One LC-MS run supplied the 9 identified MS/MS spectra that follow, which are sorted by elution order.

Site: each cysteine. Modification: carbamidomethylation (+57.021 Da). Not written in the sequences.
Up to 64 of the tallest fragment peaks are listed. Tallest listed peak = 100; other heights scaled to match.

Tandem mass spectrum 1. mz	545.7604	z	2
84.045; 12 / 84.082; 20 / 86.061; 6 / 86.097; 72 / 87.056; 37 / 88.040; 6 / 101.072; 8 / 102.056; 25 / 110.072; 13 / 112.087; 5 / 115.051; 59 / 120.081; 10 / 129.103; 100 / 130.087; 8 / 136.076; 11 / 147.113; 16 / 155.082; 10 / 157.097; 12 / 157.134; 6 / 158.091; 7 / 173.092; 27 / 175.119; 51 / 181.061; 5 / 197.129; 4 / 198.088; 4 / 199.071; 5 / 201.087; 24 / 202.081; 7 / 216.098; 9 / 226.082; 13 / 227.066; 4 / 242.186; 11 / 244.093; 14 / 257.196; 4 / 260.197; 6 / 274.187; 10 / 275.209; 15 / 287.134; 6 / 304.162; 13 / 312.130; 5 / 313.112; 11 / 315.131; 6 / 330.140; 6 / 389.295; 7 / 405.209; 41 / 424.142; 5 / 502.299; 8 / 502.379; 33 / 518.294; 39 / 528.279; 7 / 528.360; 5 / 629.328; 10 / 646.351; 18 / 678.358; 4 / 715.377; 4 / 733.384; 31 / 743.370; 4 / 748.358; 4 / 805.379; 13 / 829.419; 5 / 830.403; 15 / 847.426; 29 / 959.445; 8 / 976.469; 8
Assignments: 175.119 [y1], 304.162 [y2], 405.209 [y3], 518.294 [y4], 646.351 [y5], 733.384 [y6], 847.426 [y7], 976.469 [y8], 115.051 [b1], 244.093 [b2], 158.091 [y1-NH3], 287.134 [y2-NH3], 629.328 [y5-NH3], 715.377 [y6-H2O], 829.419 [y7-H2O], 830.403 [y7-NH3], 959.445 [y8-NH3], 226.082 [b2-H2O], 87.056 [a1], 216.098 [a2], 330.140 [a3], 202.081 [NS internal], 84.045 [Imm-E-H2O], 86.097 [Imm-L/I], 101.072 [Imm-Q], 102.056 [Imm-E], 112.087 [Imm-R-NH3]
Best match: [Carbamyl]-AENSQLTER
Conf.: very high
Elemental formula: C42H71N15O19
Monoisotopic mass: 1089.5051 Da
Precursor error: +1.1 ppm

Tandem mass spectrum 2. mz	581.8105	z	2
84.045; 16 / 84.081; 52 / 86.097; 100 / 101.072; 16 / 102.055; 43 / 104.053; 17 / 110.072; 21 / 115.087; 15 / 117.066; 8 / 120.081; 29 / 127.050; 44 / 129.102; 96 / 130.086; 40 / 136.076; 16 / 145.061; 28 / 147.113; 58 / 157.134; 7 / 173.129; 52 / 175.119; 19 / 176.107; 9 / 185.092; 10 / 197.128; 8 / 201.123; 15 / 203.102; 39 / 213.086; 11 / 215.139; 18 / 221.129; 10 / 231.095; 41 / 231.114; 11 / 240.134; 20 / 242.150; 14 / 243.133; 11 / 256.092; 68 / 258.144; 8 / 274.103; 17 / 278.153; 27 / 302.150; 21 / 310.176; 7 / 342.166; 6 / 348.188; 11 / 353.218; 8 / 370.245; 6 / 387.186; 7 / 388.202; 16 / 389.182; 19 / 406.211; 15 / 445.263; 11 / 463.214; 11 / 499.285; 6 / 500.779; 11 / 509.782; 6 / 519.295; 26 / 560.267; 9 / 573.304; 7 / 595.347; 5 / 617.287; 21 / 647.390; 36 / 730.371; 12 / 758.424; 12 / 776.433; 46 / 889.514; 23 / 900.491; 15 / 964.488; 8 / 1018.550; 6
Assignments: 147.113 [y1], 278.153 [y2], 406.211 [y3], 519.295 [y4], 647.390 [y5], 776.433 [y6], 889.514 [y7], 445.263 [y7 2+], 1018.550 [y8], 509.782 [y8 2+], 145.061 [b1], 274.103 [b2], 387.186 [b3], 129.102 [y1-H2O], 130.086 [y1-NH3], 388.202 [y3-H2O], 389.182 [y3-NH3], 758.424 [y6-H2O], 500.779 [y8-H2O 2+], 256.092 [b2-H2O], 117.066 [a1], 215.139 [EI-CO internal], 240.134 [EK-H2O internal], 242.150 [LQ internal], 243.133 [EI internal], 258.144 [EK internal], 370.245 [KLQ internal], 499.285 [EKLQ internal], 84.045 [Imm-E-H2O], 84.081 [Imm-K-NH3], 86.097 [Imm-L/I], 101.072 [Imm-Q], 102.055 [Imm-E], 104.053 [Imm-M]
Best match: [Carbamyl]-TEIEKLQMK
Conf.: very high
Elemental formula: C49H87N13O17S
Monoisotopic mass: 1161.6064 Da
Precursor error: +0.1 ppm

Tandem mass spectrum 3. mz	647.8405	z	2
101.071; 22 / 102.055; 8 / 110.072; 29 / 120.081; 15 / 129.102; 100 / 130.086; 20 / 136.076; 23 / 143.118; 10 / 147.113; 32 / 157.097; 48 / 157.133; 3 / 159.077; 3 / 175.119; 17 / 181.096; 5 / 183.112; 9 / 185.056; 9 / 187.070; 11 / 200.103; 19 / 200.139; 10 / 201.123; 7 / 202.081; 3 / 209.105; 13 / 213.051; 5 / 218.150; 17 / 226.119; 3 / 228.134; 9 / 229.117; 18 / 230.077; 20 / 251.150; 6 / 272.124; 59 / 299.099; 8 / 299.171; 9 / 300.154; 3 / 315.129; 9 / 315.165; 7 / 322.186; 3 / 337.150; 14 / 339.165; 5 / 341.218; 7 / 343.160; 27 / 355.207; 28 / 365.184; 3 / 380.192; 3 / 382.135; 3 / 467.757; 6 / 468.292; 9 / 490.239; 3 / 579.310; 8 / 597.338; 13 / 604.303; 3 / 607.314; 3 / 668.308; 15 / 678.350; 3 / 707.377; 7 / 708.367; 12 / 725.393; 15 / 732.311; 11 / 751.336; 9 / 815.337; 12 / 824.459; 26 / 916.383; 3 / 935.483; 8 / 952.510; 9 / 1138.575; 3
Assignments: 147.113 [y1], 218.150 [y2], 355.207 [y3], 468.292 [y4], 597.338 [y5], 299.171 [y5 2+], 725.393 [y6], 824.459 [y7], 1138.575 [y10], 157.097 [b1], 272.124 [b2], 343.160 [b3], 130.086 [y1-NH3], 200.139 [y2-H2O], 201.123 [y2-NH3], 707.377 [y6-H2O], 708.367 [y6-NH3], 467.757 [y8-H2O 2+], 129.102 [a1], 315.165 [a3], 159.077 [DA-CO internal], 187.070 [DA internal], 200.103 [AQ internal], 209.105 [HA internal], 228.134 [QV internal], 251.150 [LH internal], 315.129 [DAQ internal], 322.186 [LHA internal], 380.192 [ELH internal], 101.071 [Imm-Q], 102.055 [Imm-E], 110.072 [Imm-H]
Best match: [Carbamyl]-LDAQVQELHAK
Conf.: very high
Elemental formula: C55H91N17O19
Monoisotopic mass: 1293.6677 Da
Precursor error: -1.0 ppm

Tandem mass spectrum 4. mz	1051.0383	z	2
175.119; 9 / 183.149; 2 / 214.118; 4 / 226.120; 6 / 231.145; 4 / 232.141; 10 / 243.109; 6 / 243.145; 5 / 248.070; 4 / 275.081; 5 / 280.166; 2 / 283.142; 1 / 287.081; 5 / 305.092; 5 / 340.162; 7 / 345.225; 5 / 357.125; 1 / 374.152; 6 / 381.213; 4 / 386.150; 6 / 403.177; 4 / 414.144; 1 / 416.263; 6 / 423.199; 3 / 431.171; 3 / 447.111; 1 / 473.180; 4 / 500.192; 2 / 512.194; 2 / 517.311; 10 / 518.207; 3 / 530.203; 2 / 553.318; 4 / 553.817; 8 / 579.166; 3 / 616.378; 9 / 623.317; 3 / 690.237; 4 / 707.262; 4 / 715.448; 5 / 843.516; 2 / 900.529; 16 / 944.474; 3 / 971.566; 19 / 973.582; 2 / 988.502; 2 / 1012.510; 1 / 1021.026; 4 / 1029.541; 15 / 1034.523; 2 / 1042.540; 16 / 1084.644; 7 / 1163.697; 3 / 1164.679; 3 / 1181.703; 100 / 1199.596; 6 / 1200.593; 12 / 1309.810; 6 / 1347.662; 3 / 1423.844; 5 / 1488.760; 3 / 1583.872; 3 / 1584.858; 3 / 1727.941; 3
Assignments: 175.119 [y1], 232.141 [y2], 345.225 [y3], 416.263 [y4], 517.311 [y5], 616.378 [y6], 715.448 [y7], 843.516 [y8], 900.529 [y9], 971.566 [y10], 1084.644 [y11], 1181.703 [y12], 1309.810 [y13], 1423.844 [y14], 1583.872 [y15], 1727.941 [y17], 944.474 [y18 2+], 214.118 [b2], 374.152 [b3], 431.171 [b4], 518.207 [b5], 1163.697 [y12-H2O], 1164.679 [y12-NH3], 500.192 [b5-H2O], 403.177 [a4], 243.145 [NK internal], 248.070 [SC internal], 275.081 [CN internal], 287.081 [CGS-H2O internal], 305.092 [CGS internal]
Best match: [Carbamyl]-GLCGSCNKPIAGQVVTALGR
Conf.: very high
Elemental formula: C86H149N29O28S2
Monoisotopic mass: 2100.0568 Da
Precursor error: +2.5 ppm

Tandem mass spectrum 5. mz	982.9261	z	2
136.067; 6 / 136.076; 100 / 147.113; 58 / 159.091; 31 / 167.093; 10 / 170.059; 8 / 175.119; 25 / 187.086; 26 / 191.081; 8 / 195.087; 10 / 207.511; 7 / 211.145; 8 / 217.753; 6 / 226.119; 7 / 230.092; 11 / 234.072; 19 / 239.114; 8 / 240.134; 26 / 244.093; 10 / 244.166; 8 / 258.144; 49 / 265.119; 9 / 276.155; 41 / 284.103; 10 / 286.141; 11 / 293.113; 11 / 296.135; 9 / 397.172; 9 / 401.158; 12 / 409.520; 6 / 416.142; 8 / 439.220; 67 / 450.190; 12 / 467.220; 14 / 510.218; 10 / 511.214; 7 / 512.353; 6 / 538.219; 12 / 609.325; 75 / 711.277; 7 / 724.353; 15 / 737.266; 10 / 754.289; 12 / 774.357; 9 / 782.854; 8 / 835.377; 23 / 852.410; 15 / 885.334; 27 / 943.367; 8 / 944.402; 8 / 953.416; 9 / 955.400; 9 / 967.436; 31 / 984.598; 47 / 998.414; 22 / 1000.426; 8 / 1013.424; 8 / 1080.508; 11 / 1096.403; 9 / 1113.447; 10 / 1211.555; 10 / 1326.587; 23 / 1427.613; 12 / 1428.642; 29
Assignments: 147.113 [y1], 276.155 [y2], 439.220 [y3], 609.325 [y5], 724.353 [y6], 852.410 [y7], 967.436 [y8], 1080.508 [y9], 1211.555 [y10], 1326.587 [y11], 782.854 [y13 2+], 230.092 [b1], 401.158 [b3], 538.219 [b4], 754.289 [b6], 885.334 [b7], 998.414 [b8], 1113.447 [b9], 258.144 [y2-H2O], 835.377 [y7-NH3], 737.266 [b6-NH3], 1096.403 [b9-NH3], 510.218 [a4], 167.093 [GH-CO internal], 195.087 [GH internal], 239.114 [HT internal], 244.093 [DQ internal], 265.119 [YE-CO internal], 286.141 [DGL internal], 293.113 [YE internal], 296.135 [GHT internal], 416.142 [DQDG internal], 136.076 [Imm-Y], 159.091 [Imm-W]
Best match: [Carbamyl]-WNGHTDMIDQDGLYEK
Conf.: very high
Elemental formula: C84H121N23O30S
Monoisotopic mass: 1963.8370 Da
Precursor error: +0.3 ppm

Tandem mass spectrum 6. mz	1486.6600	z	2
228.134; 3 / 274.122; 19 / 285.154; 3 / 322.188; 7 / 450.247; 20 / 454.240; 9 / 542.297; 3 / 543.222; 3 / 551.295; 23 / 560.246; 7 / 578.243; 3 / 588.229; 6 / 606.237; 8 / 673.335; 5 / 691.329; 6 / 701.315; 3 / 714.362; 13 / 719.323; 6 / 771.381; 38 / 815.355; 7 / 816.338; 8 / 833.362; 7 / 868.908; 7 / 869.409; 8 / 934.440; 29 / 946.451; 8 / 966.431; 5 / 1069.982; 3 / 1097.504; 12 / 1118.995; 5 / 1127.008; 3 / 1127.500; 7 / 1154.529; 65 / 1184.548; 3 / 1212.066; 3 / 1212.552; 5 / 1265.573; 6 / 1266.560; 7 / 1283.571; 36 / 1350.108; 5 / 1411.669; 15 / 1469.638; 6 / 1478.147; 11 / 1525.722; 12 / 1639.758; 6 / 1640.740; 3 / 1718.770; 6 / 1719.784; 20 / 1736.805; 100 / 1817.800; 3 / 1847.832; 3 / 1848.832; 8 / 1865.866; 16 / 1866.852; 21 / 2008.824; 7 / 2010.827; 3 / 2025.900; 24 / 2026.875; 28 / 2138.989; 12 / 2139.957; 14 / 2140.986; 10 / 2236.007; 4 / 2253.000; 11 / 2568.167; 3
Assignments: 322.188 [y2], 450.247 [y4], 551.295 [y5], 714.362 [y6], 771.381 [y7], 934.440 [y8], 1097.504 [y9], 1154.529 [y10], 1283.571 [y11], 1411.669 [y12], 1525.722 [y13], 1639.758 [y14], 1736.805 [y15], 868.908 [y15 2+], 1865.866 [y16], 2025.900 [y17], 2138.989 [y18], 1069.982 [y18 2+], 2253.000 [y19], 1127.008 [y19 2+], 1212.066 [y21 2+], 274.122 [b2], 606.237 [b6], 719.323 [b7], 833.362 [b8], 946.451 [b9], 1817.800 [b16], 1265.573 [y11-H2O], 1266.560 [y11-NH3], 1719.784 [y15-NH3], 1847.832 [y16-H2O], 1848.832 [y16-NH3], 2236.007 [y19-NH3], 588.229 [b6-H2O], 701.315 [b7-H2O], 815.355 [b8-H2O], 816.338 [b8-NH3], 578.243 [a6], 691.329 [a7], 228.134 [LN internal], 285.154 [GLN internal], 454.240 [PNNK internal], 869.409 [y15 2+ 13C], 1127.500 [y19 2+ 13C]
Best match: LCMGSGLNLCEPNNKEGYYGYTGAFR at M+1
Conf.: high
Elemental formula: C128H191N35O41S3
Monoisotopic mass: 2970.3099 Da

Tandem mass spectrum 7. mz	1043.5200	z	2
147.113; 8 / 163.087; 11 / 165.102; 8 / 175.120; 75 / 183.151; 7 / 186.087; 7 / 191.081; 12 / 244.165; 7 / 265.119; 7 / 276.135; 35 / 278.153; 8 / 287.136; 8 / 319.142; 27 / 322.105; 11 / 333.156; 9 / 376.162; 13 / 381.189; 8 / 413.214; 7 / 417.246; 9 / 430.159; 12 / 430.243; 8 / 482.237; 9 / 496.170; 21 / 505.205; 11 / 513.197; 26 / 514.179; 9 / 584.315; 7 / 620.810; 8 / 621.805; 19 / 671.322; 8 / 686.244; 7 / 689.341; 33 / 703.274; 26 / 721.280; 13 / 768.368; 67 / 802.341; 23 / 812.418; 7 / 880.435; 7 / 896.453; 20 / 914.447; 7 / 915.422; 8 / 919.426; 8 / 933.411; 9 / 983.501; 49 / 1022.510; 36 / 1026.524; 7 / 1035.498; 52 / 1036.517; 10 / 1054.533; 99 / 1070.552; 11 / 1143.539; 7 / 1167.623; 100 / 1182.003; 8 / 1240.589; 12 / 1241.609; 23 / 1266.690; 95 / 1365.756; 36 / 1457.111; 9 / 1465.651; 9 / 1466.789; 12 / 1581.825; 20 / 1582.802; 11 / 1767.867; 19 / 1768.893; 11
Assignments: 175.120 [y1], 671.322 [y5], 768.368 [y6], 896.453 [y7], 983.501 [y8], 1054.533 [y9], 1167.623 [y10], 584.315 [y10 2+], 1266.690 [y11], 1365.756 [y12], 1466.789 [y13], 1581.825 [y14], 1767.867 [y16], 191.081 [b1], 319.142 [b2], 376.162 [b3], 505.205 [b4], 721.280 [b6], 919.426 [b8], 1036.517 [y9-H2O], 703.274 [b6-H2O], 802.341 [b7-H2O], 163.087 [a1], 186.087 [QG internal], 430.159 [QGED internal]
Best match: [Carbamyl]-FQGEDTVVIASKPYAFDR
Conf.: very high
Elemental formula: C94H140N24O30
Monoisotopic mass: 2085.0167 Da
Precursor error: +4.2 ppm

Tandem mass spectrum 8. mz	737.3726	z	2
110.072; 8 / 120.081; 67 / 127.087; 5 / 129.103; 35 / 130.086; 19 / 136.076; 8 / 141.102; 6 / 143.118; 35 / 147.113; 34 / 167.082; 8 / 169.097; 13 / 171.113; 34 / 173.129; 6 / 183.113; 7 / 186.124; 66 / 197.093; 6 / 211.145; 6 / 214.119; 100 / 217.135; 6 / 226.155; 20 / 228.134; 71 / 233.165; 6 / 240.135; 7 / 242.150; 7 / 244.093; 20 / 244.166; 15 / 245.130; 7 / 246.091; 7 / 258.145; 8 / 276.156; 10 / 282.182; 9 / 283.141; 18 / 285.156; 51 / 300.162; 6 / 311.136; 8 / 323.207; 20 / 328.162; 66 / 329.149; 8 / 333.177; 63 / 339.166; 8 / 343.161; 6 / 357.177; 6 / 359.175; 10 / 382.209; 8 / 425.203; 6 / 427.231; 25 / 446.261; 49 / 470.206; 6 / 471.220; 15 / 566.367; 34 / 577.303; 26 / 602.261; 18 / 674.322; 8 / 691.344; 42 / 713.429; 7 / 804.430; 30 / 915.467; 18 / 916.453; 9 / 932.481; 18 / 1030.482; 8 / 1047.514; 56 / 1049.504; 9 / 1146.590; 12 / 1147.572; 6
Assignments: 147.113 [y1], 276.156 [y2], 333.177 [y3], 446.261 [y4], 577.303 [y5], 691.344 [y6], 804.430 [y7], 932.481 [y8], 1047.514 [y9], 1146.590 [y10], 214.119 [b2], 328.162 [b3], 427.231 [b4], 129.103 [y1-H2O], 130.086 [y1-NH3], 258.145 [y2-H2O], 674.322 [y6-NH3], 915.467 [y8-NH3], 1030.482 [y9-NH3], 311.136 [b3-NH3], 186.124 [a2], 143.118 [LG-CO internal], 171.113 [LG internal], 217.135 [ML-CO internal], 228.134 [LN internal], 242.150 [QL internal], 244.093 [DQ internal], 245.130 [ML internal], 246.091 [NM internal], 329.149 [NVD internal], 343.161 [VDQ internal], 357.177 [DQL internal], 359.175 [LNM internal], 471.220 [DQLN internal]
Best match: [Carbamyl]-GLNVDQLNMLGEK
Conf.: very high
Elemental formula: C61H104N18O22S
Monoisotopic mass: 1472.7293 Da
Precursor error: +0.9 ppm

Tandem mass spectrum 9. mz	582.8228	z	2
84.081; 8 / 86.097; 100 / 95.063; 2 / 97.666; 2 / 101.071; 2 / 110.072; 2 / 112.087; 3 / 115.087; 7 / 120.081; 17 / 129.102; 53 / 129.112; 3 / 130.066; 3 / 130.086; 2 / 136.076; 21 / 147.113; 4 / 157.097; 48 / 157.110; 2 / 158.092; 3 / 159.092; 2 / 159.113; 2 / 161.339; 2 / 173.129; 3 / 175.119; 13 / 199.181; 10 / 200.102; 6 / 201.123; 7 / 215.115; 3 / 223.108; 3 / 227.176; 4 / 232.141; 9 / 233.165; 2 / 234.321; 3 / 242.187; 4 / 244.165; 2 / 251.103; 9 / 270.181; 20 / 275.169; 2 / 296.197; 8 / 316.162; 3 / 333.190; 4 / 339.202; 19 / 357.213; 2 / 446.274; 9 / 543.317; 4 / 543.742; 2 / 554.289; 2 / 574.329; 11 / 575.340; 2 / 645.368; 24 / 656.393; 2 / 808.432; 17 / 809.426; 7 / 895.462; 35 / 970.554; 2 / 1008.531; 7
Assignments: 175.119 [y1], 232.141 [y2], 333.190 [y3], 446.274 [y4], 574.329 [y5], 645.368 [y6], 808.432 [y7], 895.462 [y8], 157.097 [b1], 270.181 [b2], 357.213 [b3], 157.110 [y1-H2O], 158.092 [y1-NH3], 215.115 [y2-NH3], 316.162 [y3-NH3], 339.202 [b3-H2O], 129.102 [a1], 242.187 [a2], 173.129 [IS-CO internal], 200.102 [AQ internal], 201.123 [IS internal], 223.108 [SY-CO internal], 251.103 [SY internal], 86.097 [Imm-L/I], 101.071 [Imm-Q], 112.087 [Imm-R-NH3], 136.076 [Imm-Y]
Best match: [Carbamyl]-LISYAQLTGR
Conf.: very high
Elemental formula: C51H85N15O16
Monoisotopic mass: 1163.6299 Da
Precursor error: +1.0 ppm

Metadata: Origin (species): Homo sapiens. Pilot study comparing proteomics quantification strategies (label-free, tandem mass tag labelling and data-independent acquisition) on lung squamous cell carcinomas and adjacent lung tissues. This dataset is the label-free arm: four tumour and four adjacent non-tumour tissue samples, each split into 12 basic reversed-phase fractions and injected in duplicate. Experimental condition: material: lung tissue; clinical group: lung squamous cell carcinoma tumor; method: label-free LC-MS/MS, Q Exactive, basic reversed-phase fractionation; fraction: bRPLC fraction 07. Peptides were generated by digestion with trypsin. Peptide fragmentation: HCD.